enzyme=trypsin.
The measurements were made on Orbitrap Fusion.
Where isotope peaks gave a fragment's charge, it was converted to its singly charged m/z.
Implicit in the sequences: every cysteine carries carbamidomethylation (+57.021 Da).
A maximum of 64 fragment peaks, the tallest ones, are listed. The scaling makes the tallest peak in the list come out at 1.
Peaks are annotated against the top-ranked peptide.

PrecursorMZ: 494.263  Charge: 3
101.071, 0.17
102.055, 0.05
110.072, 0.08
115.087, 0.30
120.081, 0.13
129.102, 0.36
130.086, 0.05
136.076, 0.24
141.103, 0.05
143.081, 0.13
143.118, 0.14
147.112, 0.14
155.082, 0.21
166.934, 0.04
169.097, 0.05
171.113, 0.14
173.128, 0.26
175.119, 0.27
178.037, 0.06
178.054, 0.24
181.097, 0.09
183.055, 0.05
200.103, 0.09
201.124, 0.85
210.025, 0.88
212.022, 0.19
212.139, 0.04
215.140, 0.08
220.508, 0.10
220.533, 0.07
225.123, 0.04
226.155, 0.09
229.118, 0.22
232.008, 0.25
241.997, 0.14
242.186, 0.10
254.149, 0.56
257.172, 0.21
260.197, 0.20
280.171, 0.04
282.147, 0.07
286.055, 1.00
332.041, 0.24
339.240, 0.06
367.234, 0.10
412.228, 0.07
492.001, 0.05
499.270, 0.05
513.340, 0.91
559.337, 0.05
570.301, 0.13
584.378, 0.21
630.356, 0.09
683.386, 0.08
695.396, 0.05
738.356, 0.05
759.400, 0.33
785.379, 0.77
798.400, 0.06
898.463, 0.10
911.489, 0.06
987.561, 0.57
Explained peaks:
129.102	y1-H2O
115.087	a2
101.071	imm(Q)
147.112	y1
570.301	y6
143.081	b2
683.386	y7
110.072	imm(H)
412.228	y4
798.400	b8
911.489	b9
102.055	imm(E)
130.086	y1-NH3
499.270	y5
Possible identities:
#1 AAQAVELDLASHAGK | 90%
Modified residues: none
Calculated monoisotopic mass: 1479.7682 Da
Intensity explained: 14%
Bonds covered: 6 of 14
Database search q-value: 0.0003
Residues the ladder does not order: Q3-D8, H12-G14